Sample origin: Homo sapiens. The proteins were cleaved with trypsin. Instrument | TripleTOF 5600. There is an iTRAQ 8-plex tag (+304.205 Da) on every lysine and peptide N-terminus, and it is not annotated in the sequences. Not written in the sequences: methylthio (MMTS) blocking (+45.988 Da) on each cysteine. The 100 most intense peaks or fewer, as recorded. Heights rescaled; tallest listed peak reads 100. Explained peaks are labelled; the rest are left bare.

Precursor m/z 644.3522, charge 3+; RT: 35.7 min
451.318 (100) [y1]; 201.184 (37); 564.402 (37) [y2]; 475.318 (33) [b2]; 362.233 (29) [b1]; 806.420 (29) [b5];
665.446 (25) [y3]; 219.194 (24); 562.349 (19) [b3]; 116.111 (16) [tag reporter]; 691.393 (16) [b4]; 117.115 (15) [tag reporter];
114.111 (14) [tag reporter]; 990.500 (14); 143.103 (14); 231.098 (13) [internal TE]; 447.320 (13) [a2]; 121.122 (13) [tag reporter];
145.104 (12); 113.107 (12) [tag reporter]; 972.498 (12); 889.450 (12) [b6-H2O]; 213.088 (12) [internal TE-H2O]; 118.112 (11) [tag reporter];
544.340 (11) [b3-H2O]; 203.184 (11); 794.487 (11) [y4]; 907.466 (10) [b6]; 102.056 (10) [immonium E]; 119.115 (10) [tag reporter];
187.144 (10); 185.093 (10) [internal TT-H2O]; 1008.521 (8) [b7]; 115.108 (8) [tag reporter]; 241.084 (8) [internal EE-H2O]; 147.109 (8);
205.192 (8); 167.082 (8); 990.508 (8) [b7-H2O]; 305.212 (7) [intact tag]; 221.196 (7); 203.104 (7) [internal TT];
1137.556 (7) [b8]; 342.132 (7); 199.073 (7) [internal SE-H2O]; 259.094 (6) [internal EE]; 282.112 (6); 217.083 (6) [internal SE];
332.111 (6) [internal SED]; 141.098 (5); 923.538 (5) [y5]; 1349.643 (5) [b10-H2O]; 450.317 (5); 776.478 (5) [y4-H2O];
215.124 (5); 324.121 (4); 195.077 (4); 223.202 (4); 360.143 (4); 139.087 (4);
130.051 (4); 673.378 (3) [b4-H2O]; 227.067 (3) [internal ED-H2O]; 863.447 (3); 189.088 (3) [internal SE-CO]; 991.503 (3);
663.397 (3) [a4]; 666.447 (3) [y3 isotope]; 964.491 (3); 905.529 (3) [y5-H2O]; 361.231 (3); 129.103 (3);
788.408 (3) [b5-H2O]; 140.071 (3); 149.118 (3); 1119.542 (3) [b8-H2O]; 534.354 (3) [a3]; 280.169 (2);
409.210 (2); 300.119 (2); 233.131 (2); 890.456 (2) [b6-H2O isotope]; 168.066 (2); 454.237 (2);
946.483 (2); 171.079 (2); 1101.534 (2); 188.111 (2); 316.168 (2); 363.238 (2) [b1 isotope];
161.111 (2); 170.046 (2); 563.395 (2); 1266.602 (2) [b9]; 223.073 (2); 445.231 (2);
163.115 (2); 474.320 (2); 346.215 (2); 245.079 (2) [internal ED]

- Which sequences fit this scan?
  GLSEDTTEETLK
Match confidence: 99%
Competing matches: none in contention

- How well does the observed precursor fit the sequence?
  The expected m/z is 644.3525, making the error -0.4 ppm.

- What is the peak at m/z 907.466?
  Identity of m/z 907.466: b6 - the first 6 residues (GLSEDT), charge 1+.

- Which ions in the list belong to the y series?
  y1, y2, y3, y4 and y5.